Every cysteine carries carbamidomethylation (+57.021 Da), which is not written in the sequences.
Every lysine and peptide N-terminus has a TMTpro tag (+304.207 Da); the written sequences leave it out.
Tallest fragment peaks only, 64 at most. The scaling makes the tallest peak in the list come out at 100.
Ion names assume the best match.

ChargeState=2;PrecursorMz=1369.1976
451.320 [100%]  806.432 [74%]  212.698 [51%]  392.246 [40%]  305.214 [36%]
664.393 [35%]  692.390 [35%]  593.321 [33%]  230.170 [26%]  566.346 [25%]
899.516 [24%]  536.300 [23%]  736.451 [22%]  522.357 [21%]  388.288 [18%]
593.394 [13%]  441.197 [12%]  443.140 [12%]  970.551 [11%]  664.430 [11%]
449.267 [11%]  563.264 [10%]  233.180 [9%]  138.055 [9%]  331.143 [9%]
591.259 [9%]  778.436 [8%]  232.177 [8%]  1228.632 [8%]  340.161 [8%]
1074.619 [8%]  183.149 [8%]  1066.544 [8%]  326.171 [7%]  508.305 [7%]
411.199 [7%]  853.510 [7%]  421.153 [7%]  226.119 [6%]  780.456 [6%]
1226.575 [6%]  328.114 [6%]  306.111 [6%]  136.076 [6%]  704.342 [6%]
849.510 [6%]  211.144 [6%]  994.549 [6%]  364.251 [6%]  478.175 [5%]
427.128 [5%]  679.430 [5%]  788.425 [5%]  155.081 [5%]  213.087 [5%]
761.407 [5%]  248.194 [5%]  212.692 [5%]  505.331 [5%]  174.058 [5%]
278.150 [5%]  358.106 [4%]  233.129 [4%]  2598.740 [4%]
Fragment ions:
Y immonium 136.08
whole tag 305.21
internal CGL 331.14
a1 364.25
b1 392.25
internal PYC 421.15
b2 449.27
y1 451.32
internal PYCG 478.18
a3 508.31
b3 536.30
y2 566.35
internal PYCGL 591.26
b4 593.32
a5 664.39
y3 679.43
b5 692.39
internal PYCGLI 704.34
y4 736.45
a6 778.44
b6-H2O 788.43
b6 806.43
y5 899.52
y6 970.55
b8 1066.54
b9 1226.58
y8 1228.63
Proposed sequence: SGSGVNPYCGLIEEAYGLDK (very high, 99%)
PTMs: only the fixed ones | Molecular formula: C108[13C]14H191N25[15N]4O39S | Explained intensity: 62% | Backbone bonds with an ion: 15 of 19 | Organism: Rattus norvegicus | Order taken from the database: P7-Y8, G10-I12

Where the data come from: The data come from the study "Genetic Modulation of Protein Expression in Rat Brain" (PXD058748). The sample analysed here came from Rattus norvegicus. The sample: material: whole brain. Enzymatic digestion was performed using trypsin. Note that the data were acquired on Orbitrap Fusion with HCD fragmentation.